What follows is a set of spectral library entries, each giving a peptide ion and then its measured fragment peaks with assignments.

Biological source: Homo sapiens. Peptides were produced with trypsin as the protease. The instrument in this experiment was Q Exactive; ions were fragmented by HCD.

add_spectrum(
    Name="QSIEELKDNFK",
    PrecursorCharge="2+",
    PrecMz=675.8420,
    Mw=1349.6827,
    mz_values=[1135.587, 1022.512, 918.984, 893.469, 813.925, 802.429, 764.426, 757.386, 742.391, 689.342, 671.330, 670.841, 670.042, 669.709, 669.378, 667.336, 666.842, 658.328, 651.344, 603.343, 602.853, 598.990, 598.656, 588.297, 569.250, 546.304, 523.247, 440.216, 408.222, 350.217, 325.212, 312.151, 311.171, 294.180, 259.091, 244.164, 243.133, 239.174, 237.134, 230.076, 226.118, 216.097, 215.138, 209.140, 201.122, 199.070, 198.087, 188.102, 186.087, 185.164, 180.076, 175.118, 173.128, 171.076, 170.092, 147.112, 136.075, 130.086, 129.102, 129.066, 126.055, 120.080, 115.086, 110.071],
    intensity_values=[7, 13, 9, 10, 6, 11, 11, 8, 8, 11, 8, 6, 32, 54, 54, 100, 48, 8, 12, 6, 7, 6, 7, 6, 6, 6, 12, 6, 9, 16, 11, 7, 8, 9, 10, 18, 9, 6, 7, 6, 7, 13, 9, 10, 7, 6, 25, 11, 6, 7, 8, 15, 11, 16, 12, 31, 14, 22, 75, 9, 14, 29, 6, 67],
    ion=["y9+", "y8+", "", "y7+", "", "", "y6+", "", "", "", "", "", "", "", "", "p-NH3++", "p-H2O++", "", "y5+", "", "", "", "", "", "b5-H2O+", "", "y4+", "b4-H2O+", "y3+", "", "", "b3-NH3+", "b3-H2O+", "y2+", "", "", "", "", "", "", "", "b2+", "", "", "", "b2-NH3+", "b2-H2O+", "a2+", "", "", "", "", "", "", "", "y1+", "", "y1-NH3+", "y1-H2O+", "", "", "imm(F)", "", ""]
)
Estimated confidence: 99%

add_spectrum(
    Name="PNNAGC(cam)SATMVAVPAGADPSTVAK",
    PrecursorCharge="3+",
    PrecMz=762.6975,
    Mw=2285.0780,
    mz_values=[1273.559, 1174.492, 1157.469, 1112.596, 1104.471, 1103.447, 1013.522, 1004.383, 986.379, 969.355, 946.010, 922.462, 916.470, 910.512, 873.350, 855.339, 853.512, 851.421, 845.438, 838.321, 796.381, 780.383, 778.346, 772.302, 764.729, 755.283, 717.377, 679.302, 637.283, 614.231, 602.350, 587.751, 556.801, 552.232, 507.265, 502.698, 493.692, 437.177, 428.173, 427.261, 412.182, 397.181, 367.195, 326.145, 297.155, 286.140, 268.129, 242.113, 226.118, 225.825, 218.149, 212.102, 185.091, 175.119, 171.112, 169.096, 167.081, 155.082, 147.112, 143.118, 141.102, 129.102, 112.615, 110.071],
    intensity_values=[13, 20, 4, 4, 3, 5, 100, 14, 4, 3, 5, 8, 10, 5, 10, 14, 4, 7, 13, 4, 4, 4, 4, 3, 4, 3, 3, 4, 9, 5, 33, 43, 4, 37, 61, 5, 13, 7, 9, 4, 17, 4, 4, 5, 5, 4, 7, 3, 8, 5, 5, 7, 5, 5, 4, 10, 4, 3, 6, 6, 15, 7, 5, 8],
    ion=["b13+", "b12+", "b12-NH3+", "y12+", "", "b11+", "y11+", "b10+", "b10-H2O+", "", "", "", "y10+", "", "b9+", "b9-H2O+", "", "", "y9+", "", "", "", "", "b8+", "", "b8-NH3+", "y7+", "", "", "b6+", "y6+", "", "y12++", "", "y11++", "", "", "b5-NH3+", "", "", "int PAGAD", "b4+", "", "b3+", "int PAGA", "int PST", "int PST-H2O", "", "int PAG", "", "y2+", "b2+", "int PS", "", "int VA", "int PA", "int PS-H2O", "", "y1+", "int VA-CO", "int PA-CO", "y1-H2O+", "", ""]
)
Estimated confidence: 99%